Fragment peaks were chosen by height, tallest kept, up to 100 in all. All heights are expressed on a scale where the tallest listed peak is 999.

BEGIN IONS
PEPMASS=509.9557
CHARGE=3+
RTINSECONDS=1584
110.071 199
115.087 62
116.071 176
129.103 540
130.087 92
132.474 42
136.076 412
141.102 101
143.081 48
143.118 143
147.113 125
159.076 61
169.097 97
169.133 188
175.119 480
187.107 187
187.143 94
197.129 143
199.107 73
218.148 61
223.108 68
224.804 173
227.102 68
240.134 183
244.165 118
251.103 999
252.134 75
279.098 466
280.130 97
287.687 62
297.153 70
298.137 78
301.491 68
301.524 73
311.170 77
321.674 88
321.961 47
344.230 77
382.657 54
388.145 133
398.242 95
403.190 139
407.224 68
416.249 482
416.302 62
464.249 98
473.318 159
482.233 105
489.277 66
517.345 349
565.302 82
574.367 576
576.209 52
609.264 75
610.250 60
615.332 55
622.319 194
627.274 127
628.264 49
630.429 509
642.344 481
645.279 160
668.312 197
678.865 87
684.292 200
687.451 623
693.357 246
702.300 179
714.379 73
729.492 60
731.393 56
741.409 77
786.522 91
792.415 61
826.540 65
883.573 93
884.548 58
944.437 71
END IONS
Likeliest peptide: EKTGNDPVITLK(cam)R
Probability correct: 70%
Fragment annotation: 175.119 (y1), 240.134 (b2-H2O), 287.687 (y4^2), 344.230 (y5^2), 388.145 (int TGND), 473.318 (y3), 574.367 (y4), 627.274 (b6-H2O), 628.264 (b6-NH3), 645.279 (b6), 687.451 (y5), 786.522 (y6), 883.573 (y7)

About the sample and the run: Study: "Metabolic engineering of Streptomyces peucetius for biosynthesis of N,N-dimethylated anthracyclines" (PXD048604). Species: Streptomyces peucetius subsp. caesius. Proteins were subjected to digestion with trypsin. These are HCD spectra acquired on Q Exactive HF.